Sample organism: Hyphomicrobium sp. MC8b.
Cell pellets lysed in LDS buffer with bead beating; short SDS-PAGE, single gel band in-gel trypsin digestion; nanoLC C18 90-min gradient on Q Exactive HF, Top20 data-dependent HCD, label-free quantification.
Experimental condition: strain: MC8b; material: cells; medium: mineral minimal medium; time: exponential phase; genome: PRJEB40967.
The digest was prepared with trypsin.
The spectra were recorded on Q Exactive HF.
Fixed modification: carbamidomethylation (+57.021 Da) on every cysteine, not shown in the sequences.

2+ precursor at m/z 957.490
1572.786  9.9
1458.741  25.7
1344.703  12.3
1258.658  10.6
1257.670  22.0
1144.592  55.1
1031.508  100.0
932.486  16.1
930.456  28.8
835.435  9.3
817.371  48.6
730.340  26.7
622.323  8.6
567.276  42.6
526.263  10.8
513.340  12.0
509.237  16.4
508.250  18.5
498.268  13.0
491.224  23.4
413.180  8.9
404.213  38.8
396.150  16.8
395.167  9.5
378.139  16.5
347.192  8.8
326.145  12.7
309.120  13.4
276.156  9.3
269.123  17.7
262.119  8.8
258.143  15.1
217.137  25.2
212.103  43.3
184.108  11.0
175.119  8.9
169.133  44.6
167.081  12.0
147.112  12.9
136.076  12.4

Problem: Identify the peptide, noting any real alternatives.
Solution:
1. LMPNGGSLVTLTYYGAEK, probability 0.99

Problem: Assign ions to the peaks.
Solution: 147.112: y1, 276.156: y2, 347.192: y3, 404.213: y4, 567.276: y5, 730.340: y6, 1144.592: y10, 1257.670: y11, 1344.703: y12, 1458.741: y14, 1572.786: y15, 258.143: y2-18, 217.137: a2, 269.123: PNG internal, 326.145: PNGG internal, 413.180: PNGGS internal, 526.263: PNGGSL internal, 136.076: imm. Y